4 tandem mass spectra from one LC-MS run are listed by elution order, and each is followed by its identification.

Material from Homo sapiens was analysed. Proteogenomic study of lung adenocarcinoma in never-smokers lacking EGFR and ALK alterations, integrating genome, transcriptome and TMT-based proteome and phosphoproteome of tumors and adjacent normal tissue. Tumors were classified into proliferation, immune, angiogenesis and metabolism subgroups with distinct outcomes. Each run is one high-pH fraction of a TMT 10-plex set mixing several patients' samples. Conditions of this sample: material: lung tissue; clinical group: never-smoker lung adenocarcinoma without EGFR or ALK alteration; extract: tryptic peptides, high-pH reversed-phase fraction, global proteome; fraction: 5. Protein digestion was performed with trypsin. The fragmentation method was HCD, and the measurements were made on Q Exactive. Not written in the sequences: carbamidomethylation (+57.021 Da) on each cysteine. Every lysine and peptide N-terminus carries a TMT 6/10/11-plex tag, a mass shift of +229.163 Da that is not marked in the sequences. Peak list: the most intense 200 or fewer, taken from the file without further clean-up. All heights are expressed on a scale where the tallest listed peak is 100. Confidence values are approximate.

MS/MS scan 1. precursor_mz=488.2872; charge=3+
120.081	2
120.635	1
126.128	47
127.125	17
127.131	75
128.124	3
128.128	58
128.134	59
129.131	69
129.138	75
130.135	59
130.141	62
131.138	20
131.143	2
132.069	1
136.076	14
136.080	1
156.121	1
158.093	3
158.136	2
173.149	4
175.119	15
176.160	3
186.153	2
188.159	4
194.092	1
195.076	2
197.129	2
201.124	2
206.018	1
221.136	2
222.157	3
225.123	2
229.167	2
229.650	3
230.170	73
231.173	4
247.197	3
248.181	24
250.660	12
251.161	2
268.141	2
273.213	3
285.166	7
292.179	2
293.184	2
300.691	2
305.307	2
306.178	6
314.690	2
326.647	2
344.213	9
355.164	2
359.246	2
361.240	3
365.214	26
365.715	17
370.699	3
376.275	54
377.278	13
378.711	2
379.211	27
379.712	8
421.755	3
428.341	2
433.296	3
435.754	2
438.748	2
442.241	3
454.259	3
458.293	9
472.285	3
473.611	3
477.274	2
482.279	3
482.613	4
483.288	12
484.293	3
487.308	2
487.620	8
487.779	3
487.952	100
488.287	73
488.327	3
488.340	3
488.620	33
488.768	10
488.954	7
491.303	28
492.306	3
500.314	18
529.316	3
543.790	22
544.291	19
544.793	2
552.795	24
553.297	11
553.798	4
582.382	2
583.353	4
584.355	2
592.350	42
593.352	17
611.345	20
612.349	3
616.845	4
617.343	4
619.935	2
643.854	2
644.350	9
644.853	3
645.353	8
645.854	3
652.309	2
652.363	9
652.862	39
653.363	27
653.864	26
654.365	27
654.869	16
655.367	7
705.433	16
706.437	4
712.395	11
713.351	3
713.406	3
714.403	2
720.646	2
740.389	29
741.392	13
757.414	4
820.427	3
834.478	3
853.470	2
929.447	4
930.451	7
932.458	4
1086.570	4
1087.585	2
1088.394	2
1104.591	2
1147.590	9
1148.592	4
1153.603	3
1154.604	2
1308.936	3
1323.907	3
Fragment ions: 487.952 is precursor+++, 127.131 is reporter, 129.138 is reporter, 230.170 is whole tag, 488.287 is precursor+++ isotope, 129.131 is reporter, 130.141 is reporter, 128.134 is reporter, 130.135 is reporter, 128.128 is reporter, 376.275 is y1, 126.128 is reporter, 592.350 is y3, 488.620 is precursor+++ 2nd isotope, 740.389 is b4-NH3, 491.303 is y2, 379.211 is b4++, 543.790 is b7++, 131.138 is reporter, 611.345 is b3-NH3, 544.291 is b7++ isotope, 500.314 is b2, 593.352 is y3 isotope, 127.125 is reporter, 705.433 is y4, 741.392 is b4-NH3 isotope, 377.278 is y1 isotope, 250.660 is b2++, 483.288 is b2-NH3, 344.213 is b1, 379.712 is b4++ isotope, 488.954 is precursor+++ 3rd isotope, 285.166 is internal RQ, 306.178 is b3-NH3++, 757.414 is b4, 482.613 is precursor-NH3+++ isotope, 1086.570 is b7, 231.173 is whole tag isotope, 706.437 is y4 isotope, 482.279 is precursor-NH3+++, 484.293 is b2-NH3 isotope, 492.306 is y2 isotope, 834.478 is y5, 370.699 is b4-NH3++, 128.124 is reporter, 612.349 is b3-NH3 isotope, 251.161 is b2++ isotope, 435.754 is b5++, 544.793 is b7++ 2nd isotope, 314.690 is b3++, 131.143 is reporter, 853.470 is b5-NH3, 477.274 is b6-H2O++, 359.246 is y1-NH3
Interpretation: NRQEITDK at M+1 (confidence 99%)
Chemical formula: C56[13C]8H110N16[15N]2O20 | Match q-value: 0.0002 | Measured neutral mass: 1461.840 Da (M+1 peak) | Residues the ladder does not order: none

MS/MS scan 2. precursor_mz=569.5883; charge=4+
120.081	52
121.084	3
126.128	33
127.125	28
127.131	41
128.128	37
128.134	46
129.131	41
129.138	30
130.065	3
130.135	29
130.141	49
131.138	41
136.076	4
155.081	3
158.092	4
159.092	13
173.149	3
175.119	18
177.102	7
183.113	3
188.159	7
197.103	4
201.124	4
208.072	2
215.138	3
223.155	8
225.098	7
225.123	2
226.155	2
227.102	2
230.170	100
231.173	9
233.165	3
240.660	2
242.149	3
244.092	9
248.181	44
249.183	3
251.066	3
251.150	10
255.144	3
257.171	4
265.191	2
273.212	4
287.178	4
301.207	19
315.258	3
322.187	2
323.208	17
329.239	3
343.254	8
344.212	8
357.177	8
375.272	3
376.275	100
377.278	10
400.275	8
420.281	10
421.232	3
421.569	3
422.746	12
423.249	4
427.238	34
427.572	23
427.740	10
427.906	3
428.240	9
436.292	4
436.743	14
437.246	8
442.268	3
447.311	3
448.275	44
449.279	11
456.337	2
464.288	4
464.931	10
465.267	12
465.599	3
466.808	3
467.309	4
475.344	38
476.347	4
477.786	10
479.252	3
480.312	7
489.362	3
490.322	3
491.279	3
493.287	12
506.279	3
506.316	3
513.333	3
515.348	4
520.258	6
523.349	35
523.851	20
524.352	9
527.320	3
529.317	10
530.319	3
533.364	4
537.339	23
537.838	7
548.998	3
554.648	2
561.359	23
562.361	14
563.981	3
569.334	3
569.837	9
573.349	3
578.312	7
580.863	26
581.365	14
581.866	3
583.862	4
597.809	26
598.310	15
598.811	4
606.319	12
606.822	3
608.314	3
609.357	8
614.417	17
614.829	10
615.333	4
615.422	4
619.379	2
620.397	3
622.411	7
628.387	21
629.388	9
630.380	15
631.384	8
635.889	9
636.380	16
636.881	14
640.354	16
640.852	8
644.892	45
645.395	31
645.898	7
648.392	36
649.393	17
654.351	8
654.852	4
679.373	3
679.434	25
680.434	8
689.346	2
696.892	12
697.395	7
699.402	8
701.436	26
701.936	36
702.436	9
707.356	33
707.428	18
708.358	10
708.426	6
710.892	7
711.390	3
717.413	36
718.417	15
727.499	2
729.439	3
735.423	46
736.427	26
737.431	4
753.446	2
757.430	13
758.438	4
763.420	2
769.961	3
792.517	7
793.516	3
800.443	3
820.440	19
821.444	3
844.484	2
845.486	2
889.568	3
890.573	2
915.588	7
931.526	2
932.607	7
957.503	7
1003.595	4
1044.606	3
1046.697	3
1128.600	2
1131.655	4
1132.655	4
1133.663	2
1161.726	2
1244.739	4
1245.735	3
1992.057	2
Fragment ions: 230.170 is whole tag, 376.275 is y1, 120.081 is imm F, 130.141 is reporter, 128.134 is reporter, 735.423 is b5, 644.892 is y9++, 448.275 is b2, 127.131 is reporter, 131.138 is reporter, 129.131 is reporter, 128.128 is reporter, 648.392 is b4, 701.936 is y10++ isotope, 717.413 is b5-H2O, 523.349 is y7++, 126.128 is reporter, 645.395 is y9++ isotope, 129.138 is reporter, 130.135 is reporter, 127.125 is reporter, 736.427 is b5 isotope, 701.436 is y10++, 580.863 is y8++, 561.359 is b3, 523.851 is y7++ isotope, 301.207 is b1, 707.428 is a5, 649.393 is b4 isotope, 614.417 is y3-NH3, 636.380 is y9-NH3++, 630.380 is b4-H2O, 718.417 is b5-H2O isotope, 581.365 is y8++ isotope, 436.743 is b6++, 562.361 is b3 isotope, 636.881 is y9-NH3++ isotope, 493.287 is b7++, 606.319 is b9-NH3++, 449.279 is b2 isotope, 614.829 is b9++, 251.150 is internal HL, 420.281 is a2, 377.278 is y1 isotope, 702.436 is y10++ 2nd isotope, 231.173 is whole tag isotope, 244.092 is internal QD, 635.889 is y9-H2O++, 524.352 is y7++ 2nd isotope, 357.177 is internal LQD, 437.246 is b6++ isotope, 631.384 is b4-H2O isotope, 223.155 is internal HL-CO, 609.357 is y14+++, 645.898 is y9++ 2nd isotope, 915.588 is y6-NH3, 225.098 is internal SH, 932.607 is y6, 708.426 is a5 isotope, 273.212 is a1, 467.309 is y6++ isotope, 615.422 is y3-NH3 isotope, 515.348 is y2-NH3, 197.103 is internal SH-CO, 615.333 is b9++ isotope, 737.431 is b5 2nd isotope, 533.364 is a3, 201.124 is internal LS, 620.397 is a4, 183.113 is internal LS-H2O, 581.866 is y8++ 2nd isotope, 242.149 is internal LQ, 466.808 is y6++, 215.138 is internal TI, 606.822 is b9-NH3++ isotope, 121.084 is imm F isotope, 769.961 is y11++, 727.499 is y4-NH3
Interpretation: AFLSSHLQDLSTIVRK at M+2 (confidence 90%)
Chemical formula: C97[13C]8H175N25[15N]2O28 | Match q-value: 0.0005 | Measured neutral mass: 2274.324 Da (M+2 peak) | Residues the ladder does not order: S11-R15

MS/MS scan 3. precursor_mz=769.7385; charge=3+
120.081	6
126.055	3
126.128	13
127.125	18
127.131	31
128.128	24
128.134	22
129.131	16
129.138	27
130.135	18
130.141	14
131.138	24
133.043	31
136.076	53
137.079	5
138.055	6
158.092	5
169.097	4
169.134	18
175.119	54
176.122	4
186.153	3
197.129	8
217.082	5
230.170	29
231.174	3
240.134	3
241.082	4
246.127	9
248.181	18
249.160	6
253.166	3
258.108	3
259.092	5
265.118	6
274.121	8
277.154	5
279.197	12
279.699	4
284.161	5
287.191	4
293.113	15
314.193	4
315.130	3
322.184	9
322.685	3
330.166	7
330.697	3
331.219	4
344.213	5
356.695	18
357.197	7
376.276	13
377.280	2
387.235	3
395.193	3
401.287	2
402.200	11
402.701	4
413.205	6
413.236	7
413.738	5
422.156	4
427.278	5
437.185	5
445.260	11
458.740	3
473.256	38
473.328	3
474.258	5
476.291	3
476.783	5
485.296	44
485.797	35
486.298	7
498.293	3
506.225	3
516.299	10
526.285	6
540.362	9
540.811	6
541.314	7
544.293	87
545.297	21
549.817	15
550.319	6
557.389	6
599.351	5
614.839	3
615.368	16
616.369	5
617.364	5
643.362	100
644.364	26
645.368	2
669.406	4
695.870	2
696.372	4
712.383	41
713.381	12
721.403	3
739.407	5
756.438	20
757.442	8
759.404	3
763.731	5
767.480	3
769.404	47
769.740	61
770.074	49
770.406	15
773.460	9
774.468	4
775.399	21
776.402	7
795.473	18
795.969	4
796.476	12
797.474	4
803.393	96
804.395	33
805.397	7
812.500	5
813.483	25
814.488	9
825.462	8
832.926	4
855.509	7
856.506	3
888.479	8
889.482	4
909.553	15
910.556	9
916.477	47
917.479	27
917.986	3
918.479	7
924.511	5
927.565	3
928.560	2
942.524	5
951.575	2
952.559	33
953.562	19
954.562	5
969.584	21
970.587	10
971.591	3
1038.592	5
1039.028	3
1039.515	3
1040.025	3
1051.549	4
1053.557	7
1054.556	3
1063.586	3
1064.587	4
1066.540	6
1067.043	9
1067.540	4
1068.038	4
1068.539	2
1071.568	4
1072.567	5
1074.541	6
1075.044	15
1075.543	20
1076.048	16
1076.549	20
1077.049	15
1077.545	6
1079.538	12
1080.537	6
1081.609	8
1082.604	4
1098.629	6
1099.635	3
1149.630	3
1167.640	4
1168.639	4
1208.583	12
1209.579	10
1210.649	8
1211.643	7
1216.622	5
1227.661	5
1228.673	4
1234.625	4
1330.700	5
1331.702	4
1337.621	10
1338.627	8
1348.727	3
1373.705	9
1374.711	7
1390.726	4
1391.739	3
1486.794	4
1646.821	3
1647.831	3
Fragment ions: 643.362 is b5, 803.393 is b6, 544.293 is b4, 769.740 is precursor+++ isotope, 175.119 is y1, 136.076 is imm Y, 770.074 is precursor+++ 2nd isotope, 769.404 is precursor+++, 916.477 is b7, 485.296 is y8++, 473.256 is b3, 485.797 is y8++ isotope, 804.395 is b6 isotope, 952.559 is y8-NH3, 127.131 is reporter, 133.043 is imm C(cam), 230.170 is whole tag, 129.138 is reporter, 917.479 is b7 isotope, 644.364 is b5 isotope, 131.138 is reporter, 128.128 is reporter, 128.134 is reporter, 969.584 is y8, 545.297 is b4 isotope, 775.399 is a6, 756.438 is y6-NH3, 953.562 is y8-NH3 isotope, 130.135 is reporter, 127.125 is reporter, 169.134 is internal PV-CO, 615.368 is a5, 129.131 is reporter, 770.406 is precursor+++ 3rd isotope, 549.817 is y9++, 293.113 is internal YE, 130.141 is reporter, 126.128 is reporter, 279.197 is y4++, 1208.583 is b9, 1079.538 is b8, 445.260 is a3, 1337.621 is b10, 970.587 is y8 isotope, 1209.579 is b9 isotope, 516.299 is a4, 540.362 is y4-NH3, 246.127 is internal CL-CO, 1373.705 is y11-NH3, 1067.043 is b17++ isotope, 773.460 is y6, 1081.609 is y9-NH3, 1210.649 is y10-NH3, 1338.627 is b10 isotope, 888.479 is a7, 757.442 is y6-NH3 isotope, 197.129 is internal PV, 274.121 is internal CL, 855.509 is y7-NH3, 918.479 is b7 2nd isotope, 486.298 is y8++ 2nd isotope, 776.402 is a6 isotope, 1211.643 is y10-NH3 isotope, 1374.711 is y11-NH3 isotope, 330.166 is internal SEL, 805.397 is b6 2nd isotope, 541.314 is y9-H2O++ isotope, 550.319 is y9++ isotope, 413.205 is internal EPVS, 265.118 is internal YE-CO, 1066.540 is b17++, 526.285 is b4-H2O, 1080.537 is b8 isotope, 1098.629 is y9, 540.811 is y9-H2O++, 249.160 is internal LY-CO, 557.389 is y4, 284.161 is internal PVS, 344.213 is b2, 1227.661 is y10, 474.258 is b3 isotope, 616.369 is a5 isotope, 217.082 is internal SE, 763.731 is precursor-NH3+++, 137.079 is imm Y isotope, 277.154 is internal LY, 437.185 is internal CLY, 158.092 is y1-NH3, 954.562 is y8-NH3 2nd isotope, 259.092 is internal EE, 427.278 is y3-NH3, 476.783 is y8-NH3++, 422.156 is internal YEE, 287.191 is b1, 889.482 is a7 isotope, 1067.540 is b17++ 2nd isotope, 176.122 is y1 isotope, 1228.673 is y10 isotope, 1068.038 is b17++ 3rd isotope, 279.699 is y4++ isotope, 1390.726 is y11, 314.193 is y2-NH3, 331.219 is y2, 669.406 is y5-NH3, 241.082 is internal EE-H2O, 774.468 is y6 isotope, 1051.549 is a8, 1082.604 is y9-NH3 isotope, 696.372 is y11++ isotope, 1486.794 is y12-NH3, 971.591 is y8 2nd isotope, 387.235 is y6++, 1646.821 is y13-NH3, 1647.831 is y13-NH3 isotope, 476.291 is y8-H2O++, 231.174 is whole tag isotope, 1099.635 is y9 isotope, 258.108 is internal GEA, 856.506 is y7-NH3 isotope, 1391.739 is y11 isotope, 645.368 is b5 2nd isotope, 695.870 is y11++, 951.575 is y8-H2O
Interpretation: GGEAVCLYEEPVSELLRR at M+1 (confidence 99%)
Chemical formula: C97[13C]4H165N26[15N]O32S | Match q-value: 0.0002 | Measured neutral mass: 2306.194 Da (M+1 peak) | Residues the ladder does not order: P11-V12, S13-E14

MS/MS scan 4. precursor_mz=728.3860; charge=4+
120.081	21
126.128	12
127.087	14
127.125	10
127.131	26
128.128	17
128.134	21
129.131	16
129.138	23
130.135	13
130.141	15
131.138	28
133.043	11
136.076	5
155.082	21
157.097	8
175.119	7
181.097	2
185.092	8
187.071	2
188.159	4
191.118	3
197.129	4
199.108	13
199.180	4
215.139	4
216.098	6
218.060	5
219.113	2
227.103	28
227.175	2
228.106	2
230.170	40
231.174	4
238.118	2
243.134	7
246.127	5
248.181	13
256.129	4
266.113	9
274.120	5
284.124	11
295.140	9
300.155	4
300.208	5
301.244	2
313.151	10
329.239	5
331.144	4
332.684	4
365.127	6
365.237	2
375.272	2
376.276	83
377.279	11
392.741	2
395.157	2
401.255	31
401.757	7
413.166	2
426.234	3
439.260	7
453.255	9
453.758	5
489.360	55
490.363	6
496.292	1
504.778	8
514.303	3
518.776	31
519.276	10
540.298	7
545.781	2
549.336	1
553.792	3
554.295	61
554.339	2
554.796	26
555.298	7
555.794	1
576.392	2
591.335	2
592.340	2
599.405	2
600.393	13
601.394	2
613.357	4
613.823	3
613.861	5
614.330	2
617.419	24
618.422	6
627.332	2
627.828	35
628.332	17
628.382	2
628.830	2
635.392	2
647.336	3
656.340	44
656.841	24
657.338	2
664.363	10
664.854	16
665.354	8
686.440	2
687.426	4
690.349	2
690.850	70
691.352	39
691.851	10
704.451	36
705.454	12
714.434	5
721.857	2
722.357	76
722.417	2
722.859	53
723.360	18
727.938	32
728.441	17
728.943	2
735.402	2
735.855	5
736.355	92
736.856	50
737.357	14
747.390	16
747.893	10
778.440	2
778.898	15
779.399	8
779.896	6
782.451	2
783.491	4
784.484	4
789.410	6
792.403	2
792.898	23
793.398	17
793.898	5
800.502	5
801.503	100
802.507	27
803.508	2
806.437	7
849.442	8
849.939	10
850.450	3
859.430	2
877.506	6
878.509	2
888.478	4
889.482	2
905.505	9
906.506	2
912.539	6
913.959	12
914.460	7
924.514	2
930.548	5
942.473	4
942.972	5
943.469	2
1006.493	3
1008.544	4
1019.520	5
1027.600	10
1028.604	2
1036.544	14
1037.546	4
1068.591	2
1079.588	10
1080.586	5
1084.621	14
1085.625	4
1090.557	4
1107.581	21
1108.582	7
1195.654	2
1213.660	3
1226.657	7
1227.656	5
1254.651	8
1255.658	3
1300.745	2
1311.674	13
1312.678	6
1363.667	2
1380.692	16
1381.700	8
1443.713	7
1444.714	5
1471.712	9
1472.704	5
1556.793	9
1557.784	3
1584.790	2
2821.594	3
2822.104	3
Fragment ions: 801.503 is y5, 736.355 is b11++, 376.276 is y1, 554.295 is b8++, 489.360 is y2, 736.856 is b11++ isotope, 656.340 is b10++, 230.170 is whole tag, 704.451 is y4, 627.828 is b9++, 401.255 is y5++, 518.776 is b7++, 131.138 is reporter, 227.103 is internal PE, 802.507 is y5 isotope, 127.131 is reporter, 554.796 is b8++ isotope, 656.841 is b10++ isotope, 617.419 is y3, 129.138 is reporter, 792.898 is b12++, 1107.581 is b8, 128.134 is reporter, 120.081 is imm F, 155.082 is internal GP, 628.332 is b9++ isotope, 793.398 is b12++ isotope, 128.128 is reporter, 129.131 is reporter, 130.141 is reporter, 127.087 is internal GP-CO, 1084.621 is y8, 1036.544 is b7, 737.357 is b11++ 2nd isotope, 199.108 is internal PE-CO, 600.393 is y3-NH3, 130.135 is reporter, 1311.674 is b10, 913.959 is b14++, 705.454 is y4 isotope, 126.128 is reporter, 377.279 is y1 isotope, 133.043 is imm C(cam), 284.124 is internal EGP, 664.363 is b3, 1079.588 is a8, 313.151 is internal PSQ, 127.125 is reporter, 1027.600 is y7, 519.276 is b7++ isotope, 849.939 is b13++ isotope, 295.140 is internal PSQ-H2O, 905.505 is b6, 1556.793 is a12, 1471.712 is b11, 453.255 is b6++, 266.113 is internal EGP-H2O, 849.442 is b13++, 185.092 is internal PS, 1254.651 is b9, 157.097 is internal PS-CO, 401.757 is y5++ isotope, 1226.657 is a9, 914.460 is b14++ isotope, 243.134 is internal LE, 555.298 is b8++ 2nd isotope, 1108.582 is b8 isotope, 1443.713 is a11, 806.437 is b5, 216.098 is internal SQ, 912.539 is y6-H2O, 1312.678 is b10 isotope, 618.422 is y3 isotope, 490.363 is y2 isotope, 877.506 is a6, 365.127 is internal FGC, 789.410 is b5-NH3, 136.076 is imm Y, 793.898 is b12++ 2nd isotope, 1227.656 is a9 isotope, 246.127 is internal CI-CO, 1472.704 is b11 isotope, 930.548 is y6, 274.120 is internal CI, 942.972 is b15++ isotope, 1444.714 is a11 isotope, 453.758 is b6++ isotope, 1019.520 is b7-NH3, 1080.586 is a8 isotope, 218.060 is internal GC, 231.174 is whole tag isotope, 199.180 is internal IL-CO, 783.491 is y5-H2O, 332.684 is b3++, 1037.546 is b7 isotope, 1085.625 is y8 isotope, 687.426 is y4-NH3, 1008.544 is a7, 1090.557 is b8-NH3, 215.139 is internal LE-CO, 784.484 is y5-NH3, 331.144 is internal GCI, 942.473 is b15++, 888.478 is b6-NH3, 300.155 is internal LEG, 514.303 is y7++, 426.234 is internal PSQL, 647.336 is b3-NH3, 1213.660 is y9, 191.118 is internal AF-CO, 1255.658 is b9 isotope, 1557.784 is a12 isotope, 601.394 is y3-NH3 isotope, 943.469 is b15++ 2nd isotope, 803.508 is y5 2nd isotope, 906.506 is b6 isotope, 1584.790 is b12, 187.071 is internal DA, 657.338 is b10++ 2nd isotope, 227.175 is internal IL, 365.237 is a1, 392.741 is y5-NH3++, 1028.604 is y7 isotope, 1195.654 is y9-H2O, 599.405 is y3-H2O, 628.830 is b9++ 2nd isotope, 778.440 is a5, 228.106 is internal PE isotope, 889.482 is b6-NH3 isotope, 219.113 is internal AF, 878.509 is a6 isotope, 413.166 is internal EGPE, 545.781 is b8-NH3++, 686.440 is y4-H2O, 735.402 is b4, 549.336 is b2
Interpretation: YRDAAVMAFGCILEGPEPSQLK (confidence 99%)
Chemical formula: C124[13C]8H210N30[15N]2O37S2 | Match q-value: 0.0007 | Measured neutral mass: 2909.515 Da | Residues the ladder does not order: Y1-R2